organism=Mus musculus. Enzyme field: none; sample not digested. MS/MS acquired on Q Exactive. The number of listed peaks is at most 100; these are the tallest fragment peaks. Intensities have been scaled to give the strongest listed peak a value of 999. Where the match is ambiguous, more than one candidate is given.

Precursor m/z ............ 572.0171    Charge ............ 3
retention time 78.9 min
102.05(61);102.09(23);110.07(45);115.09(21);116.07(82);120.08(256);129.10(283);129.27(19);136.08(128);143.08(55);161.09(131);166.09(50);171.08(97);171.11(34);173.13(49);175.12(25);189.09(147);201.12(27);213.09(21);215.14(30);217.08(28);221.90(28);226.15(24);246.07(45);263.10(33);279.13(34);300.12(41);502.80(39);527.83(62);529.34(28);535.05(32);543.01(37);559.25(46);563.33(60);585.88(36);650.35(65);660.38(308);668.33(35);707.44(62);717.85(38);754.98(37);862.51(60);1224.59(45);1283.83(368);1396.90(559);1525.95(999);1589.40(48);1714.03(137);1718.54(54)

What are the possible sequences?
STELLIRKLPFQRL (confident)

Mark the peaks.
immonium E (102.05) | immonium F (120.08) | a2 (161.09) | b2-18 (171.08) | b2 (189.09) | b3-18 (300.12) | b9(2+) (527.83) | y8(2+) (529.34) | y13(3+) (543.01) | y4 (563.33) | y9(2+) (585.88) | y5 (660.38) | y10 (1283.83) | y11 (1396.90) | y12 (1525.95) | precursor (1714.03)